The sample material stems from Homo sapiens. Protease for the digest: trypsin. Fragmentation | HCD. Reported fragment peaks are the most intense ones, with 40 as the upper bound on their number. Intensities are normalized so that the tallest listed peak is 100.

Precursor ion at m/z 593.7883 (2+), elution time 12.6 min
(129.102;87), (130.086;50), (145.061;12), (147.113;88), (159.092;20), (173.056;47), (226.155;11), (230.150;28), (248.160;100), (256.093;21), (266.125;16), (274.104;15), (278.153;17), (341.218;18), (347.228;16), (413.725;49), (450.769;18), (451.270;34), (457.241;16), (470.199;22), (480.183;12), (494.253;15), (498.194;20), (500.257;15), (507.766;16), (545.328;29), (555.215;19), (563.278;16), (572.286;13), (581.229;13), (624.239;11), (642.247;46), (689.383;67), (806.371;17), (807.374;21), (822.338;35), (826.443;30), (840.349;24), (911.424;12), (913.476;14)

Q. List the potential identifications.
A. {"[+43.0058]-ETSHGSPTVTK": "very high"}

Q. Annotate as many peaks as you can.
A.
129.102: y1-H2O
130.086: y1-NH3
145.061: a1
147.113: y1
173.056: b1
230.150: y2-H2O
248.160: y2
256.093: b2-H2O
274.104: b2
347.228: y3
413.725: y8^2
457.241: y9^2
470.199: a4
480.183: b4-H2O
498.194: b4
507.766: y10^2
545.328: y5
555.215: b5
624.239: b6-H2O
642.247: b6
689.383: y7
822.338: b8-H2O
826.443: y8
840.349: b8
913.476: y9

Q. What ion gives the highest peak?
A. At m/z 248.160: y2, corresponding to the last 2 residues (TK), charge 1+.